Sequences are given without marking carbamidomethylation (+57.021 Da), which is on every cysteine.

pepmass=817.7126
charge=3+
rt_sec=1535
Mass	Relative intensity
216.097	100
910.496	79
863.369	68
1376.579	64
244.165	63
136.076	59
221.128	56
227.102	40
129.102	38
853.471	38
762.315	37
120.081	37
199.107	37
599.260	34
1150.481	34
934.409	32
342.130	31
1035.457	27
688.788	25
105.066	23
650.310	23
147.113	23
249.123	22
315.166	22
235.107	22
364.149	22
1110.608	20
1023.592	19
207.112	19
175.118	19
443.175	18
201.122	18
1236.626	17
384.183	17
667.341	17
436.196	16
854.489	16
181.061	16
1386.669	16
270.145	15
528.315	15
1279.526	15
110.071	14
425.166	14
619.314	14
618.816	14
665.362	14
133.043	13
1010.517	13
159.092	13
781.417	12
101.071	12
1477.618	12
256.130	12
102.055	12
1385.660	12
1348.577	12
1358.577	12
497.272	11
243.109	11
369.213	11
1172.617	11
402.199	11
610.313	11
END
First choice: SQVSLSVSSVTPEDTATYYCT(+27.99)K (prob. 0.90)
Chemical formula: C104H163N25O41S | Calculated monoisotopic mass: 2450.1159 Da | Precursor error: +0.0 ppm | Bond coverage: 13 of 21 | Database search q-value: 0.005 | Precursor neutral mass: 2450.116 Da | Order not shown by the fragments: S1-Q2, L5-V10, Y19-T21
Labelled peaks:
- 216.097: b2
- 863.369: y6
- 1376.579: y11
- 136.076: Imm-Y
- 129.102: y1-18
- 762.315: y5
- 599.260: y4
- 1150.481: y9
- 934.409: y7
- 342.130: internal PED
- 1035.457: y8
- 688.788: y11^2
- 147.113: y1
- 315.166: b3
- 443.175: internal TPED
- 384.183: b4-18
- 1279.526: y10
- 133.043: Imm-C(cam)
- 101.071: Imm-Q
- 1477.618: y12
- 102.055: Imm-E
- 1358.577: y11-18
- 497.272: b5-18
- 1172.617: b12
- 402.199: b4

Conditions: Proteins were proteolysed with trypsin. Acquisition was done on Orbitrap Exploris 480.